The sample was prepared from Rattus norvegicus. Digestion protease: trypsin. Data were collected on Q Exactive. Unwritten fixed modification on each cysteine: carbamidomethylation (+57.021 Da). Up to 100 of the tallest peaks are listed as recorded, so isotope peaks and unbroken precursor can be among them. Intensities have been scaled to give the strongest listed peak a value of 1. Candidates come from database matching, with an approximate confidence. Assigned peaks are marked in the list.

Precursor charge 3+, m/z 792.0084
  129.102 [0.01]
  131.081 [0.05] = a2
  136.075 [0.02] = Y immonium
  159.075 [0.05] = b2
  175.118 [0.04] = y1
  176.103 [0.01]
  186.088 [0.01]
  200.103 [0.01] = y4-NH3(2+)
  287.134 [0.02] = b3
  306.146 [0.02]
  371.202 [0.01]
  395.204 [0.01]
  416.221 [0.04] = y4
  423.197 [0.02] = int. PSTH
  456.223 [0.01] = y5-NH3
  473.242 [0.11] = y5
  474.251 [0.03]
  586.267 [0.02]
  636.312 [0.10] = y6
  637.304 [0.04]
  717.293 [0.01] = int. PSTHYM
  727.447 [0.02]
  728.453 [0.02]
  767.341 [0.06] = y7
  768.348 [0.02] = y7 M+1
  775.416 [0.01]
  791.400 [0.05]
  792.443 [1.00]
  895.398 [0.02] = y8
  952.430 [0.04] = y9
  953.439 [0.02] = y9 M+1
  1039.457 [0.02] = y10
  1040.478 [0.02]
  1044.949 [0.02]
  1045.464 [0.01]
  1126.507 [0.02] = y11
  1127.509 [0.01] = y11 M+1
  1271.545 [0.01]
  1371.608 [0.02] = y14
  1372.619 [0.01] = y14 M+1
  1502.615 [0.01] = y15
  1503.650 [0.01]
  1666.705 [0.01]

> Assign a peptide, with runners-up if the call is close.
1. SAQPSTHYMTGSSSGQMYGPGSR (0.99)